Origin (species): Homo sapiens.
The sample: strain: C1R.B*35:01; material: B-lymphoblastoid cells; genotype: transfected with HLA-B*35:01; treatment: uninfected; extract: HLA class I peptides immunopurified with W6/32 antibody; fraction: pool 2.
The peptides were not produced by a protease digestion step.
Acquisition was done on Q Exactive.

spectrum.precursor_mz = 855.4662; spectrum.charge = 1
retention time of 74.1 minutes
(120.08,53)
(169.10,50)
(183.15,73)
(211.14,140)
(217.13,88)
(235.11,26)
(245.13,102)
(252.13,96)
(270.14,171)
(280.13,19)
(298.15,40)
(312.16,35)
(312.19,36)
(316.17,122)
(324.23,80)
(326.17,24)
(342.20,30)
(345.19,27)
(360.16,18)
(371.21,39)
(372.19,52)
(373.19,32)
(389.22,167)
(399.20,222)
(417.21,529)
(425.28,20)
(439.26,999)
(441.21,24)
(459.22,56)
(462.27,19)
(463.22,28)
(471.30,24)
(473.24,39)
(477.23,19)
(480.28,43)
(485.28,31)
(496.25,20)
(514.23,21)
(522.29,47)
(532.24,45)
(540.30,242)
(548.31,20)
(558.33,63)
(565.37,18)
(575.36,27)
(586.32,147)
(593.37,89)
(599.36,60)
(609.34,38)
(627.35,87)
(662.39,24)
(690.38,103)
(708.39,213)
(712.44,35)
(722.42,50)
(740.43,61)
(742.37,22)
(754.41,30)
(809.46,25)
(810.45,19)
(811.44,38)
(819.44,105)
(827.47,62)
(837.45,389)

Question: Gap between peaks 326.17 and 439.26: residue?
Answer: Difference 113.09, in line with leucine or isoleucine (L/I) (residue mass 113.08).

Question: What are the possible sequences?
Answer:
- IPDLFPPG | secure

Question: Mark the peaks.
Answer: 439.26 = b4; 417.21 = y4; 837.45 = precursor-H2O; 399.20 = y4-H2O; 270.14 = y3; 586.32 = b5; 211.14 = b2; 245.13 = internal FP; 252.13 = y3-H2O; 217.13 = internal FP-CO; 183.15 = a2; 558.33 = a5; 473.24 = internal PDLF; 326.17 = b3; 742.37 = y7

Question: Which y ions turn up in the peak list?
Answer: y3, y4 and y7.

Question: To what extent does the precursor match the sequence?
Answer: By calculation the m/z is 855.4611, which means an error of +6.0 ppm.

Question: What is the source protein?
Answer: Calcium-activated chloride channel regulator 1 (CLCA1, A8K7I4), residues 747 to 754.

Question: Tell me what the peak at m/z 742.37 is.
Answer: At m/z 742.37 the ion is y7, which denotes the last 7 residues (PDLFPPG), charge 1+.